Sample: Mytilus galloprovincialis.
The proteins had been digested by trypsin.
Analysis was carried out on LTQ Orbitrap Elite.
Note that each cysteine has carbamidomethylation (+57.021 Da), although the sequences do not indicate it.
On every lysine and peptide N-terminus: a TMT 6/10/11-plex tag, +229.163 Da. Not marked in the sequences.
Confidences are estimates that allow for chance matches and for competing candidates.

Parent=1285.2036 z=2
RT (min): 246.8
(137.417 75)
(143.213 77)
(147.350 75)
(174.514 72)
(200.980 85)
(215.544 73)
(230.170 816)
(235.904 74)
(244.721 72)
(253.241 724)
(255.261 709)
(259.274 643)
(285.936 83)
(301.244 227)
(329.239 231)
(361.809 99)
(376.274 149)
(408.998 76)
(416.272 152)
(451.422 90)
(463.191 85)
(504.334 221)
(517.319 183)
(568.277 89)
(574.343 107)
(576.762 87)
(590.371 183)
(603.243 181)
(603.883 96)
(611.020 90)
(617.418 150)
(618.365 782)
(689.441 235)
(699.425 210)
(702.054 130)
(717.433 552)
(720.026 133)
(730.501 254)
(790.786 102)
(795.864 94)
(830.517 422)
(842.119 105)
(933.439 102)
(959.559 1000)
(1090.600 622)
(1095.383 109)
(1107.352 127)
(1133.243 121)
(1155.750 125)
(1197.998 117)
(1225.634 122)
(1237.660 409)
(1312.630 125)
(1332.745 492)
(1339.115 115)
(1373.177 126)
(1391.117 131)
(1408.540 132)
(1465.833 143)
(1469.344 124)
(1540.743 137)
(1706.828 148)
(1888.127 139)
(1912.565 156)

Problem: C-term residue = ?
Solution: K (lysine).

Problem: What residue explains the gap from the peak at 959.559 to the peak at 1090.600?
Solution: The separation is 131.041, consistent with methionine (M) at residue mass 131.040.

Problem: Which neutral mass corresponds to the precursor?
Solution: In daltons, 2568.393, from (m/z − 1.00728) × 2.

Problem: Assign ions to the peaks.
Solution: 376.27 (y1+), 504.33 (y2+), 617.42 (y3+), 730.50 (y4+), 1332.75 (y9+), 329.24 (b1+), 416.27 (b2+), 517.32 (b3+), 618.37 (b4+), 717.43 (b5+), 830.52 (b6+), 959.56 (b7+), 1090.60 (b8+), 1237.66 (b9+), 699.43 (b5-H2O+), 301.24 (a1+), 590.37 (a4+), 689.44 (a5+), 603.24 (internal-PEFND), 230.17 (intact tag)

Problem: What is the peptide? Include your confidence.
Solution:
#1 VSTTVLEMFPEFNDLLQK (98%)

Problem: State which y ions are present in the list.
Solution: y1, y2, y3, y4 and y9.